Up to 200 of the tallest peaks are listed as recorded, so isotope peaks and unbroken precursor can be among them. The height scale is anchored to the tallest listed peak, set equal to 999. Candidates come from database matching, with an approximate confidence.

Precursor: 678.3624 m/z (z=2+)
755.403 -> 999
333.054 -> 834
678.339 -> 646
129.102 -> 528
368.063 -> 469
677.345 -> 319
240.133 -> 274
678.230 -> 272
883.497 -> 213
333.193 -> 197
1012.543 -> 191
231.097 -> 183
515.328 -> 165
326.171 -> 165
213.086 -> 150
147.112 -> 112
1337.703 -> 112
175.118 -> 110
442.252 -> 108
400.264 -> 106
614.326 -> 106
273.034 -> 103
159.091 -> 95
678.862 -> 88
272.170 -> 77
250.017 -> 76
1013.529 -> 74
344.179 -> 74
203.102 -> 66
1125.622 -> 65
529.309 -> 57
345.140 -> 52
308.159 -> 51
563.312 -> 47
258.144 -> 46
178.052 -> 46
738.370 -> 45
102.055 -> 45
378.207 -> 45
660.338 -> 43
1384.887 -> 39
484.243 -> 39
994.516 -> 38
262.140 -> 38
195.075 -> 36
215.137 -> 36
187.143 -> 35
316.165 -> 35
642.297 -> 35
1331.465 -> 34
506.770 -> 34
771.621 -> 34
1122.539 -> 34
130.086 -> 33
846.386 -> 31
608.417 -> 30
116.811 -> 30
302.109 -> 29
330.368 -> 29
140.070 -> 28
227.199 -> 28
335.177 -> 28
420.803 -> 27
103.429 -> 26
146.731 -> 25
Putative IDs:
1. ETIEKPEEKPR (confident, 99%)
Modifications: none
Chemical formula: C58H98N16O21
Matched intensity: 39%
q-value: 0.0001
Measured neutral mass: 1354.710 Da
Residues the ladder does not order: E1-T2, P6-E7
Assigned peaks: 175.12 is y1, 272.17 is y2, 400.26 is y3, 529.31 is y4, 755.40 is y6, 378.21 is y6^2+, 883.50 is y7, 442.25 is y7^2+, 1012.54 is y8, 506.77 is y8^2+, 1125.62 is y9, 563.31 is y9^2+, 231.10 is b2, 344.18 is b3, 738.37 is y6-17, 994.52 is y8-18, 213.09 is b2-18, 326.17 is b3-18, 102.06 is a1, 203.10 is a2, 187.14 is TI-28 internal, 215.14 is TI internal, 240.13 is EK-18 internal, 258.14 is EK internal

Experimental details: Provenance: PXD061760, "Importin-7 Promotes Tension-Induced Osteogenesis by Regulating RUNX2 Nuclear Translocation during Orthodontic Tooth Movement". The sample analysed here came from Rattus norvegicus. The peptides result from digestion with trypsin. Which instrument? Q Exactive. These are deconvoluted peaks, so an ion of higher charge, the precursor included, can appear at its 1+ m/z.